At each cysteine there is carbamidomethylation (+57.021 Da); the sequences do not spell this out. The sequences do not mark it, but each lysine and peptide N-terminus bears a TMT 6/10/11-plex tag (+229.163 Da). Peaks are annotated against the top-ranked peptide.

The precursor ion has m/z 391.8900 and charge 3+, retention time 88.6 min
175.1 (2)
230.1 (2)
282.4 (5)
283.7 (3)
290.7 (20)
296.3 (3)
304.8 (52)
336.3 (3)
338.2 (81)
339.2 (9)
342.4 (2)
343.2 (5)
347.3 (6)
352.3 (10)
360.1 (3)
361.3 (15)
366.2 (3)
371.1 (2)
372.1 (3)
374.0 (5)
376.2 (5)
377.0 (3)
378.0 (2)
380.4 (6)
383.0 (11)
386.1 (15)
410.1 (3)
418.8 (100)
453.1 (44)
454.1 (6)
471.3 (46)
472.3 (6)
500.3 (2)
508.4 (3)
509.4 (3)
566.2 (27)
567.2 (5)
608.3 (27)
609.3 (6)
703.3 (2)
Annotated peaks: 175.1 is y1 +R, 338.2 is y2 +Y, 453.1 is y3 +D, 566.2 is y4 +I, 283.7 is y4²⁺, 703.3 is y5 +H, 343.2 is b1 +L, 471.3 is b2 +Q, 608.3 is b3 +H, 304.8 is b3²⁺, 361.3 is b4²⁺ +I, 418.8 is b5²⁺ +D, 500.3 is b6²⁺ +Y, 352.3 is y5²⁺ or b4-H2O²⁺, 386.1 is parent-H2O³⁺, 454.1 is y3 M+1, 472.3 is b2 M+1, 567.2 is y4 M+1, 609.3 is b3 M+1
Proposed peptide: LQHIDYR (confidence 99%)
PTMs: only the fixed ones; Elemental formula: C50[13C]4H85N14[15N]O14; Monoisotopic mass: 1172.6505 Da; Precursor error: -2.0 ppm; Bond coverage: 6 of 6; Specificity: one end was not made by the enzyme; Residues whose order the peaks leave open: none

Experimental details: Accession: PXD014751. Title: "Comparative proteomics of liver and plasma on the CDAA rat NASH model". Species of origin: Rattus norvegicus. Recorded for this sample: strain: Han Wistar (RjHan:WI); time: 12 weeks on diet; diet: CDAA and CSAA animals mixed in one TMT plex. Proteins were proteolysed with trypsin. The instrument in this experiment was Orbitrap Fusion Lumos; ions were fragmented by CID. Fragment tolerance: 0.5 m/z.